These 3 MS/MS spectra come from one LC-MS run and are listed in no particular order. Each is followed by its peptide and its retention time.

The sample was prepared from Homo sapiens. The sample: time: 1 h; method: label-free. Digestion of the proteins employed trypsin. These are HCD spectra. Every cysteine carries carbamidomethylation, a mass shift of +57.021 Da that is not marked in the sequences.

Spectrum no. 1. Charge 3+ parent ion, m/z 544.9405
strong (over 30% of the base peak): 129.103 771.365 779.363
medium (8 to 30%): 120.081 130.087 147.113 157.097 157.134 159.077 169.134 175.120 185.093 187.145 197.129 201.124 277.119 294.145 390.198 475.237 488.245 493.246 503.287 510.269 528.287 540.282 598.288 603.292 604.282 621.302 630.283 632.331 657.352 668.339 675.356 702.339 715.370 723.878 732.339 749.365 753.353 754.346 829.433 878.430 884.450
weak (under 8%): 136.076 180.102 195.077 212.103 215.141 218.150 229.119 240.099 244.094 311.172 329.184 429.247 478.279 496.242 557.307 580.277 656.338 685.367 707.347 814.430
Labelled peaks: 147.113: y1, 218.150: y2, 493.246: y4, 621.302: y5, 749.365: y6, 656.338: b5, 771.365: b6, 884.450: b7, 129.103: y1-H2O, 130.087: y1-NH3, 201.124: y2-NH3, 329.184: y3-NH3, 429.247: y4-CH4SO, 475.237: y4-H2O, 557.307: y5-CH4SO, 604.282: y5-NH3, 685.367: y6-CH4SO, 732.339: y6-NH3, 510.269: b4-H2O, 753.353: b6-H2O, 754.346: b6-NH3
Leading candidate: ERLEQDLQQM(ox)QAK
Conf.: near certain
Probably co-isolated: NPVM(ox)ELNEK/2 at m/z 545.27, with 212.103: b2, 311.172: b3, 390.198: y3, 503.287: y4, 632.331: y5, 779.363: y6, 878.430: y7
Eluted at 26.5 min

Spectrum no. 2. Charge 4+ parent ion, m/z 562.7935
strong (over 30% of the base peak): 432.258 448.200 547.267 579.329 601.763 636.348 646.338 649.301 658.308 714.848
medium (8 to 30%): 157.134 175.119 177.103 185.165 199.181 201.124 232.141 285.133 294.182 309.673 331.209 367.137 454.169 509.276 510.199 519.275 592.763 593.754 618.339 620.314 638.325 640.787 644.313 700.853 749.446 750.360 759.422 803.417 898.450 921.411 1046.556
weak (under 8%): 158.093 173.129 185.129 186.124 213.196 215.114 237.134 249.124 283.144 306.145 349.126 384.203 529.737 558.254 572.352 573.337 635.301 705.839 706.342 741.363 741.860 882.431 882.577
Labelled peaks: 175.119: y1, 232.141: y2, 331.209: y3, 432.258: y4, 579.329: y5, 636.348: y6, 367.137: b3, 454.169: b4, 921.411: b8, 529.737: b9 2+, 558.254: b10 2+, 601.763: b11 2+, 658.308: b12 2+, 714.848: b13 2+, 750.360: b14 2+, 158.093: y1-NH3, 215.114: y2-NH3, 618.339: y6-H2O, 309.673: y6-H2O 2+, 349.126: b3-H2O, 592.763: b11-H2O 2+, 649.301: b12-H2O 2+, 705.839: b13-H2O 2+, 706.342: b13-NH3 2+, 741.363: b14-H2O 2+, 741.860: b14-NH3 2+, 157.134: int LA-CO, 173.129: int SL-CO, 185.129: int LA, 201.124: int SL, 249.124: int FT, 306.145: int GFT
Leading candidate: DNHSPEIQHGSLLALGFTVGR
Conf.: near certain
Eluted at 81.9 min

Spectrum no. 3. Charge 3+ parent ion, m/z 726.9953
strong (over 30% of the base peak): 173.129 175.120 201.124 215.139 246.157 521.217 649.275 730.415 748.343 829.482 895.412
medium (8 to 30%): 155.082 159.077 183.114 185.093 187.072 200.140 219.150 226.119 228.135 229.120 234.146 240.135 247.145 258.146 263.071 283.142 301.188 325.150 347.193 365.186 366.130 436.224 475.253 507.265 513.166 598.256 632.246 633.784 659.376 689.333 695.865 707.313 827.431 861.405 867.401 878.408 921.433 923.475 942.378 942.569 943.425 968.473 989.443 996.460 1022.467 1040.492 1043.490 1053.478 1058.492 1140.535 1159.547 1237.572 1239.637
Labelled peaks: 175.120: y1, 246.157: y2, 521.217: y4, 649.275: y5, 748.343: y6, 895.412: y7, 996.460: y8, 1053.478: y9, 1237.572: y11, 155.082: b2, 283.142: b3, 632.246: y5-NH3, 633.784: b12-H2O 2+, 707.313: b13-H2O 2+
Leading candidate: GPQLFHM(ox)DPSGTFVQCDAR
Conf.: near certain
Probably co-isolated: YSDM(ox)IVAAIQAEK/2 at m/z 727.87, with 347.193: y3, 366.130: b3, 475.253: y4, 513.166: b4, 659.376: y6, 730.415: y7, 829.482: y8, 867.401: b8, 942.569: y9
Eluted at 59.1 min